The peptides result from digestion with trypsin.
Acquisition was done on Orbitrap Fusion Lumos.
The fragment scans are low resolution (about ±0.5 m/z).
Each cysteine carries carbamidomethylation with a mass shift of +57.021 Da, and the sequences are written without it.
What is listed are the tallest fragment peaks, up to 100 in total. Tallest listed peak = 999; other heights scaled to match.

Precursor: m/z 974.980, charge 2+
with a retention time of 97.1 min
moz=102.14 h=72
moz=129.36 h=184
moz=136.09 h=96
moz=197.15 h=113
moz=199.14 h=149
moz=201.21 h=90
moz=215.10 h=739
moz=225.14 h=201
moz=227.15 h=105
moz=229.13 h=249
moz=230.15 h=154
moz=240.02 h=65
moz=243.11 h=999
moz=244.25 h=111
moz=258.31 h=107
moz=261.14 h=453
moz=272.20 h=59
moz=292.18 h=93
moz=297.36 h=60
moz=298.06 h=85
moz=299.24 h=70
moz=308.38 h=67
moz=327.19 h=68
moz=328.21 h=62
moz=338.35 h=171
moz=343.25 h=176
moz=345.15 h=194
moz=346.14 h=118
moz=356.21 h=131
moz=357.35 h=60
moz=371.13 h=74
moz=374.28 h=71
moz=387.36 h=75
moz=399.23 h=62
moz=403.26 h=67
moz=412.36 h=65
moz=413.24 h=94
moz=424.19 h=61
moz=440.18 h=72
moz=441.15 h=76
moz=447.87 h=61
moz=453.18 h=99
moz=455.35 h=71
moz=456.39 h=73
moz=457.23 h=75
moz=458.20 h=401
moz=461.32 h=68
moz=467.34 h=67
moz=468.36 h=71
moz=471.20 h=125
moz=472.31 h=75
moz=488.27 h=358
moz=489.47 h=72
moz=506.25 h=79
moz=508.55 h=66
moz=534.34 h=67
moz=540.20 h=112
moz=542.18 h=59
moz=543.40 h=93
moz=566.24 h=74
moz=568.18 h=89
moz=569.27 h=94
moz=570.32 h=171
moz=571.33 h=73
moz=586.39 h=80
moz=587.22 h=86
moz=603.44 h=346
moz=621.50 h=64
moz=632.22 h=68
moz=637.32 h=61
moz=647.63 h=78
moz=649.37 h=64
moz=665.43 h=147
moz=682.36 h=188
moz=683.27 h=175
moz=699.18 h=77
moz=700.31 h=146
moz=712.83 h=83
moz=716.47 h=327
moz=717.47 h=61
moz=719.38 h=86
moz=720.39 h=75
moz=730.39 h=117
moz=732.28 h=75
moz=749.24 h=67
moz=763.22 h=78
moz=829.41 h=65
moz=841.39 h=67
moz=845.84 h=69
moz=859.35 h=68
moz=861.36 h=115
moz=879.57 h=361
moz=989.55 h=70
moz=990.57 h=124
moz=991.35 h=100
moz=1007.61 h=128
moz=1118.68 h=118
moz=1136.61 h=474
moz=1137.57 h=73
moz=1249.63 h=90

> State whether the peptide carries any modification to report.
The answer is no.

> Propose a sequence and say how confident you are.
{"ELIDNDIEQYLDNLNK": "99%"}

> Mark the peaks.
102.14: a1, 136.09: imm(Y), 215.10: a2, 225.14: b2-H2O, 243.11: b2, 261.14: y2, 338.35: b3-H2O, 356.21: b3, 374.28: y3, 453.18: b4-H2O, 471.20: b4, 488.27: y4, 489.47: y4 isotope, 568.18: b5-NH3, 569.27: y9(2+), 603.44: y5, 682.36: b6-H2O, 700.31: b6, 716.47: y6, 717.47: y6 isotope, 861.36: y7-H2O, 879.57: y7, 989.55: y8-H2O, 990.57: y8-NH3, 1007.61: y8, 1136.61: y9, 1137.57: y9 isotope, 1249.63: y10

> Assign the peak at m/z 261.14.
m/z 261.14: y2, the last 2 residues (NK), charge 1+.

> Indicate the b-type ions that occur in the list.
b2, b3, b4 and b6.

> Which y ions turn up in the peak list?
y2, y3, y4, y5, y6, y7, y8, y9 and y10.

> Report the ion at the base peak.
Peak at m/z 243.11, assigned b2: the first 2 residues (EL), charge 1+.